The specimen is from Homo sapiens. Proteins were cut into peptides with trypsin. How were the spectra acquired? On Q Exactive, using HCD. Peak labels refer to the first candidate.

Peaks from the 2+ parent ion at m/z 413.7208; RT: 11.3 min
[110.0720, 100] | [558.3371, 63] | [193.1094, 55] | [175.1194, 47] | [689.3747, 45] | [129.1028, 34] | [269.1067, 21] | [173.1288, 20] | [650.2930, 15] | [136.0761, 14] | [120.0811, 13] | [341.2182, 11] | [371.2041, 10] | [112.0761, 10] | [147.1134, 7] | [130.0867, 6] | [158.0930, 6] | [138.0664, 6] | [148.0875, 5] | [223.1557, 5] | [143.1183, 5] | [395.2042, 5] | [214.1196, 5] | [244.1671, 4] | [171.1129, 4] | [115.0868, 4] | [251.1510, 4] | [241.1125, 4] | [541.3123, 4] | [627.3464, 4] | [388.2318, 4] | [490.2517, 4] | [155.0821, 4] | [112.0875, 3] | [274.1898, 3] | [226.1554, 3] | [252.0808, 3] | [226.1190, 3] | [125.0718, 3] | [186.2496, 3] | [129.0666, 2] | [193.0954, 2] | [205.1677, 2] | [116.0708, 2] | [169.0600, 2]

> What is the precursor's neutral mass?
Computed: 825.427 Da. Method: (m/z − 1.00728) × 2.

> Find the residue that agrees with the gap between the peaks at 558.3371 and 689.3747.
Subtraction gives 131.0376, which matches the residue mass of methionine (M) (131.0405).

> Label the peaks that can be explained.
mz,ion
175.12,y1
274.19,y2
388.23,y3
558.34,y5
689.37,y6
269.11,b2
158.09,y1-NH3
371.20,y3-NH3
541.31,y5-NH3
241.11,a2
143.12,internal-VA-CO
171.11,internal-VA
214.12,internal-NV
110.07,imm H
112.09,imm R-NH3

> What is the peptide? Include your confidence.
HMVANVR (99%)

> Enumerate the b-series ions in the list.
b2.